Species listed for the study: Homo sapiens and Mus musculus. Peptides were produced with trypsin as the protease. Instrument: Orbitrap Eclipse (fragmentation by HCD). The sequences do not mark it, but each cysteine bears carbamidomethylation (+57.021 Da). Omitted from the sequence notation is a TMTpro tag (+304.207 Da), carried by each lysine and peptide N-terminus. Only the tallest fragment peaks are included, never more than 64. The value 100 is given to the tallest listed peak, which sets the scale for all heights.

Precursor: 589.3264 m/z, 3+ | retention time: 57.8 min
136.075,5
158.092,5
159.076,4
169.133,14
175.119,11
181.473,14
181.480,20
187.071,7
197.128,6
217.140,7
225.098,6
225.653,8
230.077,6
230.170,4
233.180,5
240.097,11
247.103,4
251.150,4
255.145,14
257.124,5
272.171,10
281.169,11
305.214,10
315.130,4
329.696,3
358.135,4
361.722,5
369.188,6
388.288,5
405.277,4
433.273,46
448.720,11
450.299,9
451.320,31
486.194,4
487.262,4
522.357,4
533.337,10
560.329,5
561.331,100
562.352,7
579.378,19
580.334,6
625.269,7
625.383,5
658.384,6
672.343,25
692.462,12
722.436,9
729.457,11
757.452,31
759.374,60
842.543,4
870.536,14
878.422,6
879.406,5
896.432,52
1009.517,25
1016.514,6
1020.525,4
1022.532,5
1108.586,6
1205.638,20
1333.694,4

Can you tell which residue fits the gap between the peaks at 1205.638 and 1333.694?
The distance between the peaks is 128.056, which fits the residue mass of glutamine (Q), 128.059.

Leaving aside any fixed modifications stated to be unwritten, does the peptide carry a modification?
No, none.

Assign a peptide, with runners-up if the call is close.
QQPVIHSGQTNPR (0.99)

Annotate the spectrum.
561.331 b(2); 759.374 y(7); 896.432 y(8); 433.273 b(1); 757.452 b(4); 672.343 y(6); 1009.517 y(9); 1205.638 y(11); 255.145 y(2)-NH3; 870.536 b(5); 169.133 internal PV-CO; 448.720 y(8)^2; 729.457 a(4); 175.119 y(1); 305.214 intact tag; 533.337 a(2); 272.171 y(2); 658.384 b(3); 197.128 internal PV; 1108.586 y(10); 225.098 internal HS; 369.188 y(3)-NH3; 878.422 y(8)-H2O; 158.092 y(1)-NH3; 879.406 y(8)-NH3; 1333.694 y(12); 487.262 y(4); 251.150 internal IH; 405.277 a(1); 842.543 a(5)

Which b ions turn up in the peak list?
b1, b2, b3, b4 and b5.

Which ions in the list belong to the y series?
y1, y2, y4, y6, y7, y8, y9, y10, y11 and y12.

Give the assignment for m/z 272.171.
m/z 272.171 is assigned as y(2), that is, the last 2 residues (PR), charge 1+.